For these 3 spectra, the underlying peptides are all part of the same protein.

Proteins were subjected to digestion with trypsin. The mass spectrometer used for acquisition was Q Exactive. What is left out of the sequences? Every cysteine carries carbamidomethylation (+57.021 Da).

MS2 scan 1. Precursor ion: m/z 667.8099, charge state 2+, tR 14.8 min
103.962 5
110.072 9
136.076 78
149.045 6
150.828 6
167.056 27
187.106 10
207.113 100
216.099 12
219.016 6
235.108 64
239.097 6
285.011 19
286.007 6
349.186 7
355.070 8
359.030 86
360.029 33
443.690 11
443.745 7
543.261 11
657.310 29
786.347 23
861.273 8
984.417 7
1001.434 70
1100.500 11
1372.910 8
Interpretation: AYVSQENGHSSR
Estimated probability: 99%
Explained peaks:
103.962 5 ?
110.072 9 imm. H
136.076 78 imm. Y
149.045 6 ?
150.828 6 ?
167.056 27 ?
187.106 10 internal VS
207.113 100 a2
216.099 12 internal SQ
219.016 6 ?
235.108 64 b2
239.097 6 ?
285.011 19 ?
286.007 6 ?
349.186 7 y3
355.070 8 ?
359.030 86 ?
360.029 33 ?
443.690 11 ?
443.745 7 ?
543.261 11 y5
657.310 29 y6
786.347 23 y7
861.273 8 ?
984.417 7 y9-NH3
1001.434 70 y9
1100.500 11 y10
1372.910 8 ?

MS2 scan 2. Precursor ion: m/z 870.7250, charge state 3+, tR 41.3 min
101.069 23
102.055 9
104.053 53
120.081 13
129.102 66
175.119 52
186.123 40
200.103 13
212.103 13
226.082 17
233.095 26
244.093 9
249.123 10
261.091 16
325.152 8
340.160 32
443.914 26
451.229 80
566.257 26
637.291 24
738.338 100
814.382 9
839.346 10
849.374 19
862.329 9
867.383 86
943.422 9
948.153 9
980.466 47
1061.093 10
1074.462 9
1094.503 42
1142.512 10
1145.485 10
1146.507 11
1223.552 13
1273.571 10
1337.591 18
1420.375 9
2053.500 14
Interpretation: MEGKPNQSAMAQNENLETADFER
Estimated probability: 99%
Explained peaks:
101.069 23 imm. Q
102.055 9 imm. E
104.053 53 imm. M
120.081 13 imm. F
129.102 66 ?
175.119 52 y1
186.123 40 internal GK
200.103 13 internal AQ
212.103 13 internal PN
226.082 17 internal NE-H2O
233.095 26 a2
244.093 9 internal NE
249.123 10 ?
261.091 16 b2
325.152 8 ?
340.160 32 internal PNQ
443.914 26 ?
451.229 80 y3
566.257 26 y4
637.291 24 y5
738.338 100 y6
814.382 9 ?
839.346 10 ?
849.374 19 y7-H2O
862.329 9 ?
867.383 86 y7
943.422 9 b9
948.153 9 ?
980.466 47 y8
1061.093 10 ?
1074.462 9 b10
1094.503 42 y9
1142.512 10 ?
1145.485 10 ?
1146.507 11 ?
1223.552 13 y10
1273.571 10 b12
1337.591 18 y11
1420.375 9 ?
2053.500 14 ?

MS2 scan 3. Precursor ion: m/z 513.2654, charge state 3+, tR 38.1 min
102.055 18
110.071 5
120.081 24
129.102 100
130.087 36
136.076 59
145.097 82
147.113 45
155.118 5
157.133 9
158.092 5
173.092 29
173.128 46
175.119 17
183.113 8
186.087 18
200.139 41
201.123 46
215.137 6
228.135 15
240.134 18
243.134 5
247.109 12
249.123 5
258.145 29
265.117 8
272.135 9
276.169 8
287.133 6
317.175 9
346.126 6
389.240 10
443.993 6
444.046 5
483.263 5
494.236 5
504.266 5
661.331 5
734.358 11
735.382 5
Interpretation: TANIEFKTEDIEK
Estimated probability: 99%
Explained peaks:
102.055 18 imm. E
110.071 5 ?
120.081 24 imm. F
129.102 100 y1-H2O
130.087 36 y1-NH3
136.076 59 ?
145.097 82 a2
147.113 45 y1
155.118 5 ?
157.133 9 ?
158.092 5 ?
173.092 29 b2
173.128 46 ?
175.119 17 ?
183.113 8 ?
186.087 18 ?
200.139 41 ?
201.123 46 ?
215.137 6 ?
228.135 15 ?
240.134 18 ?
243.134 5 ?
247.109 12 ?
249.123 5 ?
258.145 29 y2-H2O
265.117 8 ?
272.135 9 ?
276.169 8 ?
287.133 6 b3
317.175 9 ?
346.126 6 internal TED
389.240 10 y3
443.993 6 ?
444.046 5 ?
483.263 5 ?
494.236 5 ?
504.266 5 y4
661.331 5 ?
734.358 11 y6
735.382 5 ?

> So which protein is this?
DUF4349 domain-containing protein (FUT82_05665, A0A0B7GXD1, Treponema phagedenis).

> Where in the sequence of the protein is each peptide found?
MEGKPNQSAMAQNENLETADFER (53-75), TANIEFKTEDIEK (80-92), AYVSQENGHSSR (106-117).

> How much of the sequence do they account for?
16% of the sequence (48 out of 307 residues).